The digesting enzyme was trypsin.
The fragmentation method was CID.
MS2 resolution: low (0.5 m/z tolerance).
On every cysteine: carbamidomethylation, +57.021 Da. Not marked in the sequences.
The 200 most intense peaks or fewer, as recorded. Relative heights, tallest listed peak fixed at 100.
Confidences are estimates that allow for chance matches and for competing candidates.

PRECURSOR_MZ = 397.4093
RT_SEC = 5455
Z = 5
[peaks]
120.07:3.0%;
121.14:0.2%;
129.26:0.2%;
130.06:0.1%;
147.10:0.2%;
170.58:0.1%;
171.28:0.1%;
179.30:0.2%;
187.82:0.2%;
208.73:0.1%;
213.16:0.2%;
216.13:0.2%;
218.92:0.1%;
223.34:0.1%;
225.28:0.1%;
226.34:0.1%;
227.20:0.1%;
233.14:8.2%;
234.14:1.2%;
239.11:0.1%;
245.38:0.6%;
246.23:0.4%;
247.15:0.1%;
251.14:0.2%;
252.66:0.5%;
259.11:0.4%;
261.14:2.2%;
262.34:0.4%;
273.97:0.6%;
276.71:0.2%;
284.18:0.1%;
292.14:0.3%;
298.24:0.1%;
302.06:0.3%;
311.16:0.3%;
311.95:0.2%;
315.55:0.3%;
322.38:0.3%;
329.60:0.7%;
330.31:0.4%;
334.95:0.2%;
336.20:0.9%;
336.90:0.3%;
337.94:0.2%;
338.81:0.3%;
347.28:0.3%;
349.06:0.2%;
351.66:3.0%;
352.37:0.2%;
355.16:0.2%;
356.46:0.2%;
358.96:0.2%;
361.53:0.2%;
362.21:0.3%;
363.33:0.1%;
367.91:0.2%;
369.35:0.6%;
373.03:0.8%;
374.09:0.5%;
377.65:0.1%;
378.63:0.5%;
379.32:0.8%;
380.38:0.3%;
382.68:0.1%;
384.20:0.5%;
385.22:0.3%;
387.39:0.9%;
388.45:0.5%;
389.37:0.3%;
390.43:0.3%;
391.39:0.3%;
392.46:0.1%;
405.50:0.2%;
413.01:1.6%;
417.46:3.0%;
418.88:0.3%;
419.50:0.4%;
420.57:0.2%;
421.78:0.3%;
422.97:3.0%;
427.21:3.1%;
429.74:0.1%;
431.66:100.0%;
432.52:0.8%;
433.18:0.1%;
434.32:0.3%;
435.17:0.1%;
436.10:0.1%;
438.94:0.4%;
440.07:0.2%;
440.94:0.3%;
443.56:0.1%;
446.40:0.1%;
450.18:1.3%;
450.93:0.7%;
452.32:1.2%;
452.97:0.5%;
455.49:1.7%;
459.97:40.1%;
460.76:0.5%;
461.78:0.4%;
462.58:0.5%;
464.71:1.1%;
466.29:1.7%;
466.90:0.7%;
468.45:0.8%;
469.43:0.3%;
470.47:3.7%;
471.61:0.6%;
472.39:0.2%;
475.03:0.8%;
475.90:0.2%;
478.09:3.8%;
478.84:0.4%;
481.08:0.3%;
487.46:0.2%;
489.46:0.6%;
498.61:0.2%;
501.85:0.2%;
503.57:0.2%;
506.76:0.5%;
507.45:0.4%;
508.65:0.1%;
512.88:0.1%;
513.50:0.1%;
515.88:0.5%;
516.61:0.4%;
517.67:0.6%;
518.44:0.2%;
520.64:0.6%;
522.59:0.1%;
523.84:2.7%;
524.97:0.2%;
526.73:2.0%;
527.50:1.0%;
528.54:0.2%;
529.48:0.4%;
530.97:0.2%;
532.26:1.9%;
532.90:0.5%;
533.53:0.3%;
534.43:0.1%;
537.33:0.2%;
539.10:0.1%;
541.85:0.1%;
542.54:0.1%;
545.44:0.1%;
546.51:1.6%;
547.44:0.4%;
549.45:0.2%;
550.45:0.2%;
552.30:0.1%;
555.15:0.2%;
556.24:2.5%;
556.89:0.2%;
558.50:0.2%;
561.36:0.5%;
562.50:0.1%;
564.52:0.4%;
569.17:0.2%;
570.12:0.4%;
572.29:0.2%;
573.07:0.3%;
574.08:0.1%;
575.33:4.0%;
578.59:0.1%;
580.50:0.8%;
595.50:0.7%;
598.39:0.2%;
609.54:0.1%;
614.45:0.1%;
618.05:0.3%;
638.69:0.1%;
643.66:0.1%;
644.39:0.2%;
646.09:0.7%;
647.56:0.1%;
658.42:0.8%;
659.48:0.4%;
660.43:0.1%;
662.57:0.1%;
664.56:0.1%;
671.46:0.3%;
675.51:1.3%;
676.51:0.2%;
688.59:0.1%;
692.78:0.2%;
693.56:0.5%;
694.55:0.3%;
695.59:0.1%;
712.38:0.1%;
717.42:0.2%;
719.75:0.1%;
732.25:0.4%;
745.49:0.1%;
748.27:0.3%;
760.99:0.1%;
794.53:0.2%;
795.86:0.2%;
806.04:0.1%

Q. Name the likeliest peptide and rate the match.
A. FIGPHLEHLDMFGDKVK
How sure: very strong

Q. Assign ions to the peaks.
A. a2 at 233.14; b2 at 261.14; y9^3 at 351.66; y8^2 at 470.47; y12^3 at 478.09; y13^3 at 523.84; y14^3 at 556.24; y15^3 at 575.33